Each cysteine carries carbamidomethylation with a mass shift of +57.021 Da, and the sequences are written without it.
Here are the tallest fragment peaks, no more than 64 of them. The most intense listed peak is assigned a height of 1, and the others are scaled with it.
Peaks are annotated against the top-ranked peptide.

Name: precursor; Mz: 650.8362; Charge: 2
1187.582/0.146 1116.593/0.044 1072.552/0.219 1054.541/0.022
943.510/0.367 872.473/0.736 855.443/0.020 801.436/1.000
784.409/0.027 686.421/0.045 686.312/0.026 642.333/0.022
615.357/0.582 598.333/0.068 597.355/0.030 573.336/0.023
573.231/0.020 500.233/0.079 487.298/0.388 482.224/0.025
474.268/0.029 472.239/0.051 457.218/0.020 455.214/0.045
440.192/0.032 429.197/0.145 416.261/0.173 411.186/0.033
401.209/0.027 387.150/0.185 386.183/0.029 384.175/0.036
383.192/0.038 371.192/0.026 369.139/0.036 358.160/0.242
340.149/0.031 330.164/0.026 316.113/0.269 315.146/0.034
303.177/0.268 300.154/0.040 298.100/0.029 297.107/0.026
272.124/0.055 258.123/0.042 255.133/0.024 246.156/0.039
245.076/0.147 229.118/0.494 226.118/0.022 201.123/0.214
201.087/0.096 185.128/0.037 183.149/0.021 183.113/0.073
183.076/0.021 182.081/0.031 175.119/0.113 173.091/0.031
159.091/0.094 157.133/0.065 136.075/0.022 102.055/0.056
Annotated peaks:
| m/z | ion |
|---|---|
| 175.119 | y(1) |
| 246.156 | y(2) |
| 303.177 | y(3) |
| 416.261 | y(4) |
| 487.298 | y(5) |
| 615.357 | y(6) |
| 801.436 | y(7) |
| 872.473 | y(8) |
| 943.510 | y(9) |
| 1072.552 | y(10) |
| 1187.582 | y(11) |
| 229.118 | b(2) |
| 358.160 | b(3) |
| 429.197 | b(4) |
| 500.233 | b(5) |
| 686.312 | b(6) |
| 598.333 | y(6)-NH3 |
| 784.409 | y(7)-NH3 |
| 855.443 | y(8)-NH3 |
| 1054.541 | y(10)-H2O |
| 340.149 | b(3)-H2O |
| 411.186 | b(4)-H2O |
| 482.224 | b(5)-H2O |
| 201.123 | a(2) |
| 330.164 | a(3) |
| 472.239 | a(5) |
| 173.091 | EA-CO internal |
| 183.076 | EA-H2O internal |
| 201.087 | EA internal |
| 245.076 | DE internal |
| 258.123 | AW internal |
| 272.124 | EAA internal |
| 298.100 | DEA-H2O internal |
| 315.146 | WQ internal |
| 316.113 | DEA internal |
| 386.183 | AWQ internal |
| 387.150 | DEAA internal |
| 457.218 | AAWQ internal |
| 102.055 | E immonium |
| 159.091 | W immonium |
Sequence: LDEAAWQALGAR (confidence 99%)
Mods: none
Molecular formula: C57H89N17O18
Calculated monoisotopic mass: 1299.6571 Da
Share of listed intensity explained: 89%
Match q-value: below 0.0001
Further peaks fit a co-eluting peptide: LASDEVLVGLER, charge 2, m/z 650.86; its peaks: b(2) 185.128, y(4) 474.268, y(5) 573.336, y(6) 686.421, y(10) 1116.593

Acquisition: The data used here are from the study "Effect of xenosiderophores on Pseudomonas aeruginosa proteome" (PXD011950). Source species: Pseudomonas aeruginosa PAO1. Proteins were cut into peptides with trypsin. The experiment used Q Exactive as its mass spectrometer.